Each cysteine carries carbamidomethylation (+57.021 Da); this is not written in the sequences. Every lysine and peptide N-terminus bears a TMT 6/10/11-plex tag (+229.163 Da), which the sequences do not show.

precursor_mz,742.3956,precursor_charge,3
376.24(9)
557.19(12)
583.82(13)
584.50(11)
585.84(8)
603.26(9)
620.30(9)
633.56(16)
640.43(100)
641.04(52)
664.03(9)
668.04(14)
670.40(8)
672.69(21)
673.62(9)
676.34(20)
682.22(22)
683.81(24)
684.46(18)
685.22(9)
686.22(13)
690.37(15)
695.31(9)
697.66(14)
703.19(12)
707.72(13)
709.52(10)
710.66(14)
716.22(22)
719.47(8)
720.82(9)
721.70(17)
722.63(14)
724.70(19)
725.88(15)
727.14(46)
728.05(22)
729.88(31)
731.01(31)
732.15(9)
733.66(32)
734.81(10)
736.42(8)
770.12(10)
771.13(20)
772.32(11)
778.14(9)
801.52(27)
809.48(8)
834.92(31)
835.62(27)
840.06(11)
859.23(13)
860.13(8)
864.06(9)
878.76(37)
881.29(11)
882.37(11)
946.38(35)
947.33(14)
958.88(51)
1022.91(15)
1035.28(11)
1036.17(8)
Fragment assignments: 557.19 [y4]; 859.23 [y7 +SSQ]; 946.38 [y8 +S]; 864.06 [y15^2+]; 583.82 [b9^2+]; 640.43 [b10^2+ +I]; 771.13 [b13^2+ +SSS]; 834.92 [b14^2+ +Q]; 878.76 [b15^2+ +S]; 958.88 [b16^2+ +C]; 736.42 [prec-18^3+]; 860.13 [y7 isotope]; 947.33 [y8 isotope]
Top hit: GLVRPLSTLISSSQSCQY, 99%
PTMs: only the fixed ones | Chemical formula: C93[13C]4H162N25[15N]O31S | Theoretical neutral mass: 2224.1725 Da | Precursor mass error: -3.4 ppm | Bond coverage: 8 of 17 | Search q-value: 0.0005 | Source protein: Apolipoprotein B-100 (Apob, Q7TMA5) | Position in protein: 217-234 | Protein's organism: Rattus norvegicus | Observed mass: 2224.165 Da | Termini: one end was not made by the enzyme

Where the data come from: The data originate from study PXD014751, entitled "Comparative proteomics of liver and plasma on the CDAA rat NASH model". The sample originates from Rattus norvegicus. Protein cleavage by trypsin. Peptides were fragmented with CID and the spectra were recorded on Orbitrap Fusion Lumos. Expect fragment mass errors of up to 0.5 m/z.